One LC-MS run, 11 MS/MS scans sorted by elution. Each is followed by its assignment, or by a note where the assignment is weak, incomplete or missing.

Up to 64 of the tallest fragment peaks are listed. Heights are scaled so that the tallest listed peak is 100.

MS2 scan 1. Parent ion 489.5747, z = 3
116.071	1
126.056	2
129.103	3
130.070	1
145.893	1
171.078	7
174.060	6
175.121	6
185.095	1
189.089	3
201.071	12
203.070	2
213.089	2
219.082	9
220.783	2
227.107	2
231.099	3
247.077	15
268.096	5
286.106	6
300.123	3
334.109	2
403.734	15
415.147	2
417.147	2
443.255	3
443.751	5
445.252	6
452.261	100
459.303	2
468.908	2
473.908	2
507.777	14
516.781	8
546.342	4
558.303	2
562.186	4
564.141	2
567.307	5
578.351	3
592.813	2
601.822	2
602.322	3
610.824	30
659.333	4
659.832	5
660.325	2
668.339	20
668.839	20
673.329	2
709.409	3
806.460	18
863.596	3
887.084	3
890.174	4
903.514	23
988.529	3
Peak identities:
175.121 → y1 +R
903.514 → y7
452.261 → y7++
516.781 → y8++ +E
219.082 → b2 +M[+15.9949]A
443.255 → y7-H2O++
443.751 → y7-NH3++
507.777 → y8-H2O++
201.071 → b2-H2O
417.147 → b4-H2O
Proposed peptides:
  M[+15.9949]ASEELAC[+71.0371]KLER (fairly confident)
Species: Homo sapiens

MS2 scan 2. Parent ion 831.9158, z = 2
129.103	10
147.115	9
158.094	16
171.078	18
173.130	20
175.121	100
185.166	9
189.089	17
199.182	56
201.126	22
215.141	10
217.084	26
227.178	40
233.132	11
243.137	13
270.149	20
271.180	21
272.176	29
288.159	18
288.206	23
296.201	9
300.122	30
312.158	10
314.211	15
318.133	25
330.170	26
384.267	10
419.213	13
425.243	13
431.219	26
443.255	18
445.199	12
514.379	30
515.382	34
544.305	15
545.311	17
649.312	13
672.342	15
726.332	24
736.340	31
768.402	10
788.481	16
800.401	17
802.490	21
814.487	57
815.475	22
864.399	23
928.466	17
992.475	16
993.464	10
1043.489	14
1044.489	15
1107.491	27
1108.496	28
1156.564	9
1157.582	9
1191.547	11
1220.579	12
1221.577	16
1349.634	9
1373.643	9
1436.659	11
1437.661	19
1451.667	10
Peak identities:
175.121 → y1 +R
272.176 → y2 +P
419.213 → y3 +M[Oxidation]
649.312 → y5 +TE
736.340 → y6 +S
864.399 → y7 +Q
992.475 → y8 +Q
1107.491 → y9 +D
1220.579 → y10 +L
1349.634 → y11 +E
1436.659 → y12 +S
227.178 → b2 +LL
314.211 → b3 +S
443.255 → b4 +E
158.094 → y1-NH3
672.342 → y6-CH4SO
800.401 → y7-CH4SO
928.466 → y8-CH4SO
1043.489 → y9-CH4SO
296.201 → b3-H2O
425.243 → b4-H2O
1373.643 → b12-H2O
199.182 → a2
300.122 → STE-H2O internal
312.158 → LSE-H2O internal
318.133 → STE internal
330.170 → LSE internal
445.199 → SELD internal
1044.489 → y9-CH4SO 13C
1108.496 → y9 13C
1221.577 → y10 13C
1437.661 → y12 13C
Proposed peptides:
  LLSELDQQSTEM[Oxidation]PR (confident)
Mods: oxidation on M12 | Cleavages seen: 11 of 13 | Species: Homo sapiens

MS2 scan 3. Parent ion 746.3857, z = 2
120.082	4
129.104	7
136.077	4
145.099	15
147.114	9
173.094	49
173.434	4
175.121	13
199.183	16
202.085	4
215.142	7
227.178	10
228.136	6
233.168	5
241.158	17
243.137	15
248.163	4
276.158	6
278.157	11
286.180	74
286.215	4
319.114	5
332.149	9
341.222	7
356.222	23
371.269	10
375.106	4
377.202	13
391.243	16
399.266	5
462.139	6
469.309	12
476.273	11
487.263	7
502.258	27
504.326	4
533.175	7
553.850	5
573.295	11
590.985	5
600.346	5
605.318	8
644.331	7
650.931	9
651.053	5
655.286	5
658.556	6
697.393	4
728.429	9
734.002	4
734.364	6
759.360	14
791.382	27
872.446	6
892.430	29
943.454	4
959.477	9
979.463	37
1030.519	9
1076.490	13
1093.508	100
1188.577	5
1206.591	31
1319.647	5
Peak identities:
175.121 → y1 +R
377.202 → y3 +AM
476.273 → y4 +V
605.318 → y5 +E
734.364 → y6 +E
791.382 → y7 +G
892.430 → y8 +T
979.463 → y9 +S
1093.508 → y10 +N
1206.591 → y11 +I
173.094 → b2 +TA
286.180 → b3 +L
399.266 → b4 +I
600.346 → b6 +NS
1076.490 → y10-NH3
1188.577 → y11-H2O
145.099 → a2
371.269 → a4
199.183 → LI-CO internal
202.085 → NS internal
227.178 → LI internal
228.136 → IN internal
341.222 → LIN internal
Proposed peptides:
  TALINSTGEEVAMR (confident)
Mods: none | Cleavages seen: 11 of 13 | Species: Homo sapiens

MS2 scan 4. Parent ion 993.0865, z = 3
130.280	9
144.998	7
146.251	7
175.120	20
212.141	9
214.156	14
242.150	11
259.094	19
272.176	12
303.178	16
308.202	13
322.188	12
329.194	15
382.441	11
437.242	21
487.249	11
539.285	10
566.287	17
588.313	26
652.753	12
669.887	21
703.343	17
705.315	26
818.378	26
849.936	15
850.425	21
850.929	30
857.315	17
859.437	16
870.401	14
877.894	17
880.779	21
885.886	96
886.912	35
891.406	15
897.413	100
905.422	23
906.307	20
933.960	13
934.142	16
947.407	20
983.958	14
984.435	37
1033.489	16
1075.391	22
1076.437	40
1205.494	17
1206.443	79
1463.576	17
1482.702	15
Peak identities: no ion series assigned
Proposed peptides: unassigned

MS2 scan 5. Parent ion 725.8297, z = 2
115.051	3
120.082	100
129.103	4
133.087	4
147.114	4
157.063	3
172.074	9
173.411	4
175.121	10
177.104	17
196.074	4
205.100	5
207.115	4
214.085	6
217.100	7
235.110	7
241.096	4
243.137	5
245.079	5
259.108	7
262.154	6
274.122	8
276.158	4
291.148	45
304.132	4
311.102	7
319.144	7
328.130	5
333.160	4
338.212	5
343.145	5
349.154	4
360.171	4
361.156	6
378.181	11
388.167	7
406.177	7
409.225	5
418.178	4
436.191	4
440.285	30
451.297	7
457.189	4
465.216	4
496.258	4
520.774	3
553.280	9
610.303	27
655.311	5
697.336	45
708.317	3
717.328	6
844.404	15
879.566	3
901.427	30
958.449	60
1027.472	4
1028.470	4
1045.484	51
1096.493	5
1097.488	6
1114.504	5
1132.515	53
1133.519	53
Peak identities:
175.121 → y1 +R
262.154 → y2 +S
436.191 → y3 +C[+71.0371]
235.110 → b2 +YA
217.100 → b2-H2O
274.122 → b3-H2O
207.115 → a2
Proposed peptides:
  YAGHLEASADC[+71.0371]SR (fairly confident)
Species: Homo sapiens

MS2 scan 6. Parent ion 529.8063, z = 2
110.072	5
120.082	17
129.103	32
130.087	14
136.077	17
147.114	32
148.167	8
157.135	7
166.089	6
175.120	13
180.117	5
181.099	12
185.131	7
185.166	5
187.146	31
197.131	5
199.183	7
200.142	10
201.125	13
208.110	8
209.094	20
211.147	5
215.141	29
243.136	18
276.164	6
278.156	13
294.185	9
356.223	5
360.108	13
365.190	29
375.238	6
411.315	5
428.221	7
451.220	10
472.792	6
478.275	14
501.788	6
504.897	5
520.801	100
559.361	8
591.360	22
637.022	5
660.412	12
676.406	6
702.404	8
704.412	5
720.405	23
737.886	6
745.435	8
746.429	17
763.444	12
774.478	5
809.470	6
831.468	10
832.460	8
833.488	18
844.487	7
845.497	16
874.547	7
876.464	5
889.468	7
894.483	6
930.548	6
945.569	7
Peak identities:
147.114 → y1 +K
278.156 → y2 +M
365.190 → y3 +S
478.275 → y4 +L
591.360 → y5 +L
720.405 → y6 +E
833.488 → y7 +I
930.548 → y8 +P
129.103 → y1-H2O
130.087 → y1-NH3
208.110 → b2-H2O
209.094 → b2-NH3
451.220 → b4-NH3
676.406 → b6-H2O
763.444 → b7-H2O
894.483 → b8-H2O
520.801 → prec-H2O++
201.125 → LS internal
211.147 → PI internal
215.141 → IE-CO internal
243.136 → IE internal
356.223 → IEL internal
Proposed peptides:
  QPIELLSMK (confident)
Mods: none | Cleavages seen: 8 of 8 | Species: Homo sapiens

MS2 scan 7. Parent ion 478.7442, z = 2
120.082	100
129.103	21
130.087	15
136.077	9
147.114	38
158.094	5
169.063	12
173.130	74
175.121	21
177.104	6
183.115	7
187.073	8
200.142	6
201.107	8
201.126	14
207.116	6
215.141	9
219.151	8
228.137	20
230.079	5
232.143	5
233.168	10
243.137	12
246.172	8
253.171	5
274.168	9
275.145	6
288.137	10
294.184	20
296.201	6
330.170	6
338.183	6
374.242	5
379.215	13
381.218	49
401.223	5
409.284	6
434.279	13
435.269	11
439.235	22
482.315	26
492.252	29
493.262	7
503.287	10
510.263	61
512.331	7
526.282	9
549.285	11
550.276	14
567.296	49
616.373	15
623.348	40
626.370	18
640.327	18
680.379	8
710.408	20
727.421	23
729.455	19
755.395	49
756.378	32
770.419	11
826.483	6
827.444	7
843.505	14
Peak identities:
147.114 → y1 +K
294.184 → y2 +F
381.218 → y3 +S
510.263 → y4 +E
623.348 → y5 +L
770.419 → y6 +F
827.444 → y7 +G
187.073 → b2 +EG
129.103 → y1-H2O
130.087 → y1-NH3
492.252 → y4-H2O
169.063 → b2-H2O
330.170 → LES internal
120.082 → imm. F
Proposed peptides:
  EGFLESFK (confident)
Mods: none | Cleavages seen: 7 of 7 | Species: Homo sapiens

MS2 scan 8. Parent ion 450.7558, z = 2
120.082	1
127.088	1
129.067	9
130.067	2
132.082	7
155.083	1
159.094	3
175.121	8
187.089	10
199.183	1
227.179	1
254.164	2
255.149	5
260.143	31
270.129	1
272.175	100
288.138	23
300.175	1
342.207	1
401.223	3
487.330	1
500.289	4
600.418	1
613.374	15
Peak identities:
175.121 → y1 +R
272.175 → y2 +P
500.289 → y4 +LD
613.374 → y5 +L
288.138 → b2 +LC[+71.0371]
401.223 → b3 +L
254.164 → y2-H2O
255.149 → y2-NH3
270.129 → b2-H2O
260.143 → a2
199.183 → LL-CO internal
227.179 → LL internal
342.207 → LLD internal
Proposed peptides:
  LC[+71.0371]LLDPR (fairly confident)
Species: Homo sapiens

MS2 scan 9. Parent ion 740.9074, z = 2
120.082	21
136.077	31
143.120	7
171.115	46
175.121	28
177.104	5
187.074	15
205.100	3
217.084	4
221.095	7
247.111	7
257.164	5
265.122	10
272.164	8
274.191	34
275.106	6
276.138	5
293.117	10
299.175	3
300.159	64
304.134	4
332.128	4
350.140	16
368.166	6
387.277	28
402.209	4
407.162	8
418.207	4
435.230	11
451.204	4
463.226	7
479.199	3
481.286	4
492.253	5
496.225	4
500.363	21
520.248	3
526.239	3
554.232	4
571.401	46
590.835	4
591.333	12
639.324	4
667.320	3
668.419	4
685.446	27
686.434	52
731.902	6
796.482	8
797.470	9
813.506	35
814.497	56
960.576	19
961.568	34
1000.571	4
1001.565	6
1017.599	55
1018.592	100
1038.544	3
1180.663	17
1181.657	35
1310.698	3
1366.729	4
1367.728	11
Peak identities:
175.121 → y1 +R
274.191 → y2 +V
387.277 → y3 +I
500.363 → y4 +L
571.401 → y5 +A
685.446 → y6 +N
813.506 → y7 +Q
960.576 → y8 +F
1017.599 → y9 +G
1180.663 → y10 +Y
590.835 → y10++
1366.729 → y12 +GE
171.115 → b2 +LG
300.159 → b3 +E
463.226 → b4 +Y
520.248 → b5 +G
667.320 → b6 +F
257.164 → y2-NH3
668.419 → y6-NH3
796.482 → y7-NH3
1000.571 → y9-NH3
143.120 → a2
272.164 → a3
435.230 → a4
492.253 → a5
639.324 → a6
731.902 → prec-NH3++
177.104 → GF-CO internal
187.074 → GE internal
205.100 → GF internal
221.095 → YG internal
265.122 → EY-CO internal
275.106 → EY-H2O internal
276.138 → FQ internal
293.117 → EY internal
299.175 → NAL internal
332.128 → GEY-H2O internal
350.140 → GEY internal
368.166 → YGF internal
407.162 → GEYG internal
496.225 → YGFQ internal
120.082 → imm. F
136.077 → imm. Y
591.333 → y10++ 13C
1181.657 → y10 13C
1367.728 → y12 13C
Proposed peptides:
  LGEYGFQNALIVR picked at isotope +1 (fairly confident)
Mods: none | Cleavages seen: 12 of 12

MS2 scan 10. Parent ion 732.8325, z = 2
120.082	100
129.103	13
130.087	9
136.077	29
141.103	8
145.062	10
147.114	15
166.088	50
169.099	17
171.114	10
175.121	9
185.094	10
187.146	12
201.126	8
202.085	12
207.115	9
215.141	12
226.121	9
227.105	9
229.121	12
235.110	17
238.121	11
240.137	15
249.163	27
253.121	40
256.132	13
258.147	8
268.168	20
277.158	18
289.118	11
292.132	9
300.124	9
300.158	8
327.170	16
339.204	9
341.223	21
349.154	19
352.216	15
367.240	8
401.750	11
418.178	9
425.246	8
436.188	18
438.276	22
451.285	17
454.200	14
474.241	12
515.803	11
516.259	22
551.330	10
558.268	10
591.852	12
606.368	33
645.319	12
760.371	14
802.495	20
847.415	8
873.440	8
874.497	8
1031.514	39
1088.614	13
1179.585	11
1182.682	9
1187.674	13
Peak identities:
147.114 → y1 +K
436.188 → y3 +DC[+71.0371]
645.319 → b4
760.371 → b5 +D
129.103 → y1-H2O
130.087 → y1-NH3
418.178 → y3-H2O
Proposed peptides:
  KWRC[+71.0371]DGDPDC[+71.0371]K (fairly confident)
Species: Homo sapiens

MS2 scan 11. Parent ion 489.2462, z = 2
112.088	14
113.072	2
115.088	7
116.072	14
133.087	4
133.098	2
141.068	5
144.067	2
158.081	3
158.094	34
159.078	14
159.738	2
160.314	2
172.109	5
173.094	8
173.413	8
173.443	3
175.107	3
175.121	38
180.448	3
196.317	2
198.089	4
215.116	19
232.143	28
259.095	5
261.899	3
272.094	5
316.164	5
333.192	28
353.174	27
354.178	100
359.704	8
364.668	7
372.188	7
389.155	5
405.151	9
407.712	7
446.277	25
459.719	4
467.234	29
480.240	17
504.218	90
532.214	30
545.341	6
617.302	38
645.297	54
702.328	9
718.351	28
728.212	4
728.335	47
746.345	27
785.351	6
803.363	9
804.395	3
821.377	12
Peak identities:
175.121 → y1 +R
232.143 → y2 +G
333.192 → y3 +T
446.277 → y4 +I
532.214 → b4
645.297 → b5 +I
746.345 → b6 +T
803.363 → b7 +G
158.094 → y1-NH3
215.116 → y2-NH3
316.164 → y3-NH3
728.335 → b6-H2O
785.351 → b7-H2O
504.218 → a4
617.302 → a5
718.351 → a6
480.240 → prec-H2O++
141.068 → TG-H2O internal
159.078 → TG internal
112.088 → imm. R-NH3
Proposed peptides:
  IC[+71.0371]DEITGR (fairly confident)
Species: Homo sapiens

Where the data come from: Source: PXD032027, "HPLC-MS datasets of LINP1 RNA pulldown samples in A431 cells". Sample organism: Homo sapiens. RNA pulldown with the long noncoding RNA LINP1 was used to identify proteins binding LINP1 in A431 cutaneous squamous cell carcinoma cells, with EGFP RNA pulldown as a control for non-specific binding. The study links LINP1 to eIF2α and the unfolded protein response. Sample conditions: strain: A431; extract: RNA pulldown, in-gel tryptic digest. Protein digestion was performed with trypsin. The peptide ions were fragmented by HCD; the mass spectrometer was Orbitrap Fusion.